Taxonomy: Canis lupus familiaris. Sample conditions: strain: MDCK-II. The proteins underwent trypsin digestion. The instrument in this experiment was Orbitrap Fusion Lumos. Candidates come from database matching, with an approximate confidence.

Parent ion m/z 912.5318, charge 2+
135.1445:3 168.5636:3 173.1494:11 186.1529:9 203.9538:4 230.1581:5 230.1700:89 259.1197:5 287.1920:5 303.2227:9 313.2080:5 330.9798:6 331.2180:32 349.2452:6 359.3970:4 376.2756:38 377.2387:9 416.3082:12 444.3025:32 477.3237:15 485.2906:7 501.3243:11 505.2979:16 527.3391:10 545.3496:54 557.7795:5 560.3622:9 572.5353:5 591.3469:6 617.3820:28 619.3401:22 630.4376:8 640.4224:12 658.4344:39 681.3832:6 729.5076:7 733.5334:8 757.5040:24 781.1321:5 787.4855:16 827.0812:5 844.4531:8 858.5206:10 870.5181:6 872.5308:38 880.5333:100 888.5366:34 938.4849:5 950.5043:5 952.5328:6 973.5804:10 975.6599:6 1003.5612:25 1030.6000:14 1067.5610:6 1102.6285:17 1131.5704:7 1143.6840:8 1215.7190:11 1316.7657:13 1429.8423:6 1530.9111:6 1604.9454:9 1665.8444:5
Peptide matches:
1. [TMT6plex]-TLTLVDTGIGM[Oxidation]TK[TMT6plex] (tentative)
2. [TMT6plex]-TLTIVDTGIGM[Oxidation]TK[TMT6plex] (tentative)
Observed mass: 1823.049 Da
Peak annotations under the best match: {"230.1700": "whole tag", "303.2227": "a1", "331.2180": "b1", "376.2756": "y1", "416.3082": "a2", "444.3025": "b2", "477.3237": "y2", "527.3391": "b3-H2O", "545.3496": "b3", "560.3622": "y3-CH4SO", "617.3820": "y4-CH4SO", "630.4376": "a4", "640.4224": "b4-H2O", "658.4344": "b4", "681.3832": "y4", "729.5076": "a5", "757.5040": "b5", "787.4855": "y6-CH4SO", "872.5308": "b6", "880.5333": "precursor-CH4SO 2+", "888.5366": "y7-CH4SO", "952.5328": "y7", "973.5804": "b7", "1003.5612": "y8-CH4SO", "1030.6000": "b8", "1067.5610": "y8", "1102.6285": "y9-CH4SO", "1143.6840": "b9", "1215.7190": "y10-CH4SO", "1316.7657": "y11-CH4SO", "1429.8423": "y12-CH4SO"}